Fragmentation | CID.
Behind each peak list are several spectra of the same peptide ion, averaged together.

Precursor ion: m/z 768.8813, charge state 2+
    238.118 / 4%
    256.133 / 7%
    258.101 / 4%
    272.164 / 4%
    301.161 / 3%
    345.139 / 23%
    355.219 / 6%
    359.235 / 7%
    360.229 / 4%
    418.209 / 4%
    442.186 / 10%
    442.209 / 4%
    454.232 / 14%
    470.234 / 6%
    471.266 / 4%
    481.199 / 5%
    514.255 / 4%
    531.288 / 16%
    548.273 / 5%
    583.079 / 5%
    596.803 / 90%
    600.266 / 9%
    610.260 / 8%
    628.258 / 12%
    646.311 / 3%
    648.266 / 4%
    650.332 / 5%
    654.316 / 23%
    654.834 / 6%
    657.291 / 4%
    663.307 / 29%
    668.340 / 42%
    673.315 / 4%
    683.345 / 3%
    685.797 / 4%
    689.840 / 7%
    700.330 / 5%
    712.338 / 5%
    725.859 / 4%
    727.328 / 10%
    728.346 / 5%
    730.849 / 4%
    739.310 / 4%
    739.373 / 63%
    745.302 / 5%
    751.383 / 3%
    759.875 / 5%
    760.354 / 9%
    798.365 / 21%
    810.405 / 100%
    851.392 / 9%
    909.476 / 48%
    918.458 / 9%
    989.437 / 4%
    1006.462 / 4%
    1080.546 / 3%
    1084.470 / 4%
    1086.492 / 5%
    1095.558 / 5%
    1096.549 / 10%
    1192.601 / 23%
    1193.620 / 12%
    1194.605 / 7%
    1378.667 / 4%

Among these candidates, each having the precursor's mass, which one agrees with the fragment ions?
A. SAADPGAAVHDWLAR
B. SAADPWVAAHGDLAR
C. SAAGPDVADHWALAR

Answer: B

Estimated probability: 0.99
Matched peaks: 359.235 y3, 531.288 y5, 668.340 y6, 739.373 y7, 810.405 y8, 909.476 y9, 1095.558 y10, 548.273 y10++, 1192.601 y11, 596.803 y11++, 654.316 y12++, 1378.667 y13, 689.840 y13++, 345.139 b4, 442.186 b5, 628.258 b6, 727.328 b7, 798.365 b8, 1006.462 b10, 646.311 b13++, 514.255 y5-NH3, 650.332 y6-H2O, 610.260 b6-H2O, 851.392 b9-H2O, 600.266 a6, 759.875 precursor-H2O++, 760.354 precursor-NH3++, 258.101 int. AAD, 454.232 int. PWVA, 1193.620 y11 isotope, 1194.605 y11 2nd isotope